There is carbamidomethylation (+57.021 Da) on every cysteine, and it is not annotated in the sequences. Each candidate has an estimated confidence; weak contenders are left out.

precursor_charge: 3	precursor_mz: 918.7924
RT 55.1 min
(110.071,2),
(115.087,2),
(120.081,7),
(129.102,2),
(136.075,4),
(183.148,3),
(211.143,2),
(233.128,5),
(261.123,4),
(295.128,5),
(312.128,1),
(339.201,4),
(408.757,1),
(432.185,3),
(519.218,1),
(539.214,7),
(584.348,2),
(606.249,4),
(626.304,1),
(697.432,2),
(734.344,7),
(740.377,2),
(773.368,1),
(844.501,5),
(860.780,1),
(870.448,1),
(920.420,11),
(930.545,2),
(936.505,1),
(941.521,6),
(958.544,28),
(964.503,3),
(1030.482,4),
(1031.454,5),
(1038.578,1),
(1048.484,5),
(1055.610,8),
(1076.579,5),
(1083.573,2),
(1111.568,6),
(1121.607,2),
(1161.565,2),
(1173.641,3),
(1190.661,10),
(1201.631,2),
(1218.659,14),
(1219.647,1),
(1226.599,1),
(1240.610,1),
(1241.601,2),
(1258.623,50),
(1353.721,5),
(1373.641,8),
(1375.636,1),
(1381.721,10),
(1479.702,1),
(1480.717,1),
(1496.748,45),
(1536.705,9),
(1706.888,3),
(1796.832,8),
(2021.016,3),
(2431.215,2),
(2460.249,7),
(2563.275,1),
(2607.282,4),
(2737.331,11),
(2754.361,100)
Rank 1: KRLGELFNPYYDPLQWKSSHFE
Confidence: 99%
Not ruled out: none
Modified residues: none
Molecular formula: C130H184N32O35
Calculated mass: 2753.3602 Da
Error: -1.7 ppm
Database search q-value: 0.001
From protein: Secretogranin-1 (CHGB, P05060)
Measured neutral mass: 2753.355 Da
Order taken from the database: K1-E5, P9-Y10
Assignments:
y2	295.128
y3	432.185
y4	519.218
y5	606.249
y6	734.344
y7	920.420
y8	1048.484
y9	1161.565
y10	1258.623
y11	1373.641
y12	1536.705
y14	1796.832
b5	584.348
b6	697.432
b7	844.501
b8	958.544
b10	1218.659
b11	1381.721
b12	1496.748
b14	1706.888
b16	2021.016
b20	2460.249
b21	2607.282
y8-NH3	1031.454
y10-H2O	1240.610
y10-NH3	1241.601
b8-NH3	941.521
b9-NH3	1038.578
b10-NH3	1201.631
a8	930.545
a10	1190.661
a11	1353.721
precursor	2754.361
int PL-CO	183.148
int PL	211.143
int PY-CO	233.128
int PY	261.123
int SSH	312.128
int PLQ	339.201
int PYYD	539.214
Imm-H	110.071
Imm-F	120.081
Imm-Y	136.075

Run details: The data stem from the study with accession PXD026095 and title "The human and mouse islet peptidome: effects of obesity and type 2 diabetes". Species listed for the study: Homo sapiens and Mus musculus. No digest: the peptides were measured without adding a protease. Measured on Q Exactive.